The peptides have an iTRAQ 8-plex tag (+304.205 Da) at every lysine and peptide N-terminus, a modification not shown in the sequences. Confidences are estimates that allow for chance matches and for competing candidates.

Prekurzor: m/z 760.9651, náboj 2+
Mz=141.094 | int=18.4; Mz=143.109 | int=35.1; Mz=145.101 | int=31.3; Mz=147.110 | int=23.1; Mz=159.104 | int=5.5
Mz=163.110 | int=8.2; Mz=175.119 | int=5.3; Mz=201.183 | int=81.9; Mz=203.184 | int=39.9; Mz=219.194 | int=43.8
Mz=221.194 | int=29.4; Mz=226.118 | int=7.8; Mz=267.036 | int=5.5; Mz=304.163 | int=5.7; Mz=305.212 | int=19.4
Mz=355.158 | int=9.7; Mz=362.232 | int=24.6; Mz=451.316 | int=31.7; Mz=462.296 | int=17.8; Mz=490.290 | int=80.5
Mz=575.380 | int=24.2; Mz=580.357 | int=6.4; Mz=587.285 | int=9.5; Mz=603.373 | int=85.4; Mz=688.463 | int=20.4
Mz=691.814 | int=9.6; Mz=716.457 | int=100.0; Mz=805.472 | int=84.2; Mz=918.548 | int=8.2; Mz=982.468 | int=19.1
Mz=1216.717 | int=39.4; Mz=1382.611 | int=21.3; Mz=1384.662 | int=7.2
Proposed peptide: GQLLPQEK
Confidence: secure
Mods: only the fixed ones; Calculated mass: 1519.9184 Da; Precursor mass error: -1.8 ppm; Explained intensity: 54%; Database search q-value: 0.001; Precursor neutral mass: 1519.916 Da; Residues the ladder does not order: P5-Q6
Assignments:
Mz=141.094 | int=18.4 | ion=?; Mz=143.109 | int=35.1 | ion=?; Mz=145.101 | int=31.3 | ion=?; Mz=147.110 | int=23.1 | ion=?; Mz=159.104 | int=5.5 | ion=?
Mz=163.110 | int=8.2 | ion=?; Mz=175.119 | int=5.3 | ion=?; Mz=201.183 | int=81.9 | ion=?; Mz=203.184 | int=39.9 | ion=?; Mz=219.194 | int=43.8 | ion=?
Mz=221.194 | int=29.4 | ion=?; Mz=226.118 | int=7.8 | ion=PQ internal; Mz=267.036 | int=5.5 | ion=?; Mz=304.163 | int=5.7 | ion=?; Mz=305.212 | int=19.4 | ion=tag ion
Mz=355.158 | int=9.7 | ion=PQE internal; Mz=362.232 | int=24.6 | ion=b1; Mz=451.316 | int=31.7 | ion=y1; Mz=462.296 | int=17.8 | ion=a2; Mz=490.290 | int=80.5 | ion=b2
Mz=575.380 | int=24.2 | ion=a3; Mz=580.357 | int=6.4 | ion=y2; Mz=587.285 | int=9.5 | ion=?; Mz=603.373 | int=85.4 | ion=b3; Mz=688.463 | int=20.4 | ion=a4
Mz=691.814 | int=9.6 | ion=?; Mz=716.457 | int=100.0 | ion=b4; Mz=805.472 | int=84.2 | ion=y4; Mz=918.548 | int=8.2 | ion=y5; Mz=982.468 | int=19.1 | ion=?
Mz=1216.717 | int=39.4 | ion=?; Mz=1382.611 | int=21.3 | ion=?; Mz=1384.662 | int=7.2 | ion=?

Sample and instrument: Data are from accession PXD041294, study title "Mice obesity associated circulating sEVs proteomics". Proteolysis: trypsin. Instrument: Q Exactive.